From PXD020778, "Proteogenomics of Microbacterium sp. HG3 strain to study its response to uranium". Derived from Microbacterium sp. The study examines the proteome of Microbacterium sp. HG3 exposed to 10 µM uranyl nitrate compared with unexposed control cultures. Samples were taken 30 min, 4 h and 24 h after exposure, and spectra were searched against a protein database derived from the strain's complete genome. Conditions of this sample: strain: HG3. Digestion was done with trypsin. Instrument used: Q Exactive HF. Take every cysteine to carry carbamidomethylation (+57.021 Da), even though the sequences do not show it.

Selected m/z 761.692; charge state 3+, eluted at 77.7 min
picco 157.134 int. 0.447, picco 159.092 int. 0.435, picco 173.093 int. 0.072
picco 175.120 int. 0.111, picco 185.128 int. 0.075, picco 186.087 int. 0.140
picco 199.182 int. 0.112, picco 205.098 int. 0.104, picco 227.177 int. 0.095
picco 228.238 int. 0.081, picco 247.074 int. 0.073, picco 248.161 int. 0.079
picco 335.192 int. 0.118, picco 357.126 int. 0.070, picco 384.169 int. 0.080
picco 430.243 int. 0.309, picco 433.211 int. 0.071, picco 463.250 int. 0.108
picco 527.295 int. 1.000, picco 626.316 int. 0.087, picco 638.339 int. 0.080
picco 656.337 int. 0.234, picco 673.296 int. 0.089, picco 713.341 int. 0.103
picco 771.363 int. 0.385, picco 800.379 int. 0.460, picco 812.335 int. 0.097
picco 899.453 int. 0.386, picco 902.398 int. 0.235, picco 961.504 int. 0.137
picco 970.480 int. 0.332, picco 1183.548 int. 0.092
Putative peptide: ALPFHAPM(ox)DWMAVSSYGASTK
Match probability: 0.50
Runners-up: ALPFHAPMDWM(ox)AVSSYGASTK 0.40
Same sequence; the site is what is uncertain.
Source protein: Hypoxanthine phosphoribosyltransferase (hpt, A0ACD4B724); Protein positions: 59-79; Measured neutral mass: 2282.054 Da
Fragment annotation, taking the likeliest candidate: {"157.134": "a2", "159.092": "y3-H2O(2+)", "185.128": "b2", "248.161": "y2", "335.192": "y3", "463.250": "y5", "626.316": "y6", "713.341": "y7", "800.379": "y8", "899.453": "y9", "970.480": "y10"}